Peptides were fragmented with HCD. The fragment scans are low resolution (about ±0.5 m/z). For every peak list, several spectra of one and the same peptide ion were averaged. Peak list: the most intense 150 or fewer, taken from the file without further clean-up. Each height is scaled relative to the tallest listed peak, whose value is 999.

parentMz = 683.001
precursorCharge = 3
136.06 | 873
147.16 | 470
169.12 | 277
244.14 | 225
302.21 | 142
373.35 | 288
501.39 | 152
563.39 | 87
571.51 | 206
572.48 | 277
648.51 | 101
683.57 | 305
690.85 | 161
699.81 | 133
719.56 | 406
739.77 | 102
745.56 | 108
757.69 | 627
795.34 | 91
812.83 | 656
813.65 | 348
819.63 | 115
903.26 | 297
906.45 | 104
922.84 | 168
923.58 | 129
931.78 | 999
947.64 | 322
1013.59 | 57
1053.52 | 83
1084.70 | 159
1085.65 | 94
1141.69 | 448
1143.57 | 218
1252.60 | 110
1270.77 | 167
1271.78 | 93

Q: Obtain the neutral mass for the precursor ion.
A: 2045.981 Da = 3 × (m/z − 1.00728).

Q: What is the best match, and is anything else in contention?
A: NAGYQDQEGHEVFAQLLK - 99%

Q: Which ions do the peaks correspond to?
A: 136.06 immonium Y, 147.16 y1, 169.12 b2-NH3, 373.35 y3, 501.39 y4, 571.51 y10²⁺, 572.48 y5, 699.81 y12²⁺, 719.56 y6, 757.69 y13²⁺, 903.26 y15²⁺, 906.45 b8, 931.78 y16²⁺, 947.64 y8, 1084.70 y9, 1085.65 y9 isotope, 1141.69 y10, 1270.77 y11, 1271.78 y11 isotope

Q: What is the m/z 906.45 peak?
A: The peak at m/z 906.45 comes from b8, that is, the first 8 residues (NAGYQDQE), charge 1+.

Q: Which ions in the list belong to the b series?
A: b8.